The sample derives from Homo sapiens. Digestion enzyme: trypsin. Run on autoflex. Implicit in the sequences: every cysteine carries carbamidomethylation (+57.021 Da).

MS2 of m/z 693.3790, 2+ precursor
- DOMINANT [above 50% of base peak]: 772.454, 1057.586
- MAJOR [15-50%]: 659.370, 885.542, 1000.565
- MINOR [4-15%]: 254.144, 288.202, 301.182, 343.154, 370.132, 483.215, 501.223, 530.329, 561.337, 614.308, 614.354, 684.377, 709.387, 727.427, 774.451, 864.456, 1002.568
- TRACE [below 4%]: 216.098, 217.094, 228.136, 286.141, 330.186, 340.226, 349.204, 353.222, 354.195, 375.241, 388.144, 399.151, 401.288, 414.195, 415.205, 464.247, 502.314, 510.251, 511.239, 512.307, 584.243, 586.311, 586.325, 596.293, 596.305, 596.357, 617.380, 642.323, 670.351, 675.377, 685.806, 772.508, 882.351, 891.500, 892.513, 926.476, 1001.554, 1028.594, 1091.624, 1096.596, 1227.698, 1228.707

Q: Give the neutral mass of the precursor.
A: It comes to 1384.743 Da, via (m/z − 1.00728) × 2.

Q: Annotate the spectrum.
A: 288.202 y2 | 401.288 y3 | 530.329 y4 | 659.370 y5 | 772.454 y6 | 885.542 y7 | 1000.565 y8 | 1057.586 y9 | 1227.698 y11 | 614.354 y11^2 | 216.098 b3 | 501.223 b6 | 614.308 b7 | 483.215 b6-H2O | 596.305 b7-H2O | 709.387 b8-H2O | 684.377 precursor-H2O^2 | 228.136 internal GIG | 286.141 internal IGD | 1228.707 y11 iso1

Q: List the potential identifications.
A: SAGIGDILEEIIR (prob. 0.99)

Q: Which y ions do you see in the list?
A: y2, y3, y4, y5, y6, y7, y8, y9 and y11.

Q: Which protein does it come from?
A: 7-methylguanosine phosphate-specific 5'-nucleotidase (NT5C3B, Q969T7), residues 156 to 168.

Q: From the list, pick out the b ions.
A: b3, b6 and b7.